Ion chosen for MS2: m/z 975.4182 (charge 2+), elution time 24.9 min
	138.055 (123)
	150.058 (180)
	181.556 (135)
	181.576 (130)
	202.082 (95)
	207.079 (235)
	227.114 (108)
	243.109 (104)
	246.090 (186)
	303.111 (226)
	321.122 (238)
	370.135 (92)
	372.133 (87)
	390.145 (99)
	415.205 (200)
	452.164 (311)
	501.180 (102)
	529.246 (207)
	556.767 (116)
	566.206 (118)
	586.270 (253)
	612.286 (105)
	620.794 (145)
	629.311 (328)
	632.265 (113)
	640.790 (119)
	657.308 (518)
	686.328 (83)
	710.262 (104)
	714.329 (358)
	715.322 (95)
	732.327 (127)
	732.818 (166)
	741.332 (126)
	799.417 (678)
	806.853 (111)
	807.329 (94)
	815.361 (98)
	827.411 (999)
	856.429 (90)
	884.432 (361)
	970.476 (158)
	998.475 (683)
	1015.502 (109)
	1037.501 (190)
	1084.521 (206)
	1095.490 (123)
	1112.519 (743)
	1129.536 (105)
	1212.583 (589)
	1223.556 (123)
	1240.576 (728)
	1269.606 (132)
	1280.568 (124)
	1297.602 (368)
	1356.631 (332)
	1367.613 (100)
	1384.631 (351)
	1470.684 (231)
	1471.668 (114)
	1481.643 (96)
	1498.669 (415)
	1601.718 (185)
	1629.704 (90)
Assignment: GNSRGGGAGLGNNQGSNMGGGM [firm, 99%]
Modified residues: none
Molecular formula: C72H120N30O30S2
Matched intensity: 86%
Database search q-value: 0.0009
From protein: TAR DNA-binding protein 43 (TARDBP, Q13148)
Position in protein: 290-311
Labelled peaks: {"y1": 150.058, "internal-NS": 202.082, "y2": 207.079, "internal-NQ": 243.109, "y3-H2O": 246.090, "y4-H2O": 303.111, "y4": 321.122, "internal-GSNM": 390.145, "b4": 415.205, "y5": 452.164, "b6": 529.246, "b13^2": 556.767, "y6": 566.206, "b7": 586.270, "b14-NH3^2": 612.286, "b14^2": 620.794, "a8": 629.311, "b15-NH3^2": 640.790, "b8": 657.308, "a9": 686.328, "y8": 710.262, "b9": 714.329, "b17-NH3^2": 741.332, "a10": 799.417, "b18-NH3^2": 806.853, "b18^2": 815.361, "b10": 827.411, "b11": 884.432, "a12": 970.476, "b12": 998.475, "a13": 1084.521, "b13-NH3": 1095.490, "b13": 1112.519, "a14": 1212.583, "b14-NH3": 1223.556, "b14": 1240.576, "a15": 1269.606, "b15-NH3": 1280.568, "b15": 1297.602, "a16": 1356.631, "b16-NH3": 1367.613, "b16": 1384.631, "a17": 1470.684, "b17-NH3": 1481.643, "b17": 1498.669, "a18": 1601.718, "b18": 1629.704}

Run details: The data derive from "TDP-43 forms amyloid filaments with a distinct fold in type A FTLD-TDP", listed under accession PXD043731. Sample organism: Homo sapiens. Digestion of the proteins employed chymotrypsin. Data were collected with HCD fragmentation on Orbitrap Eclipse.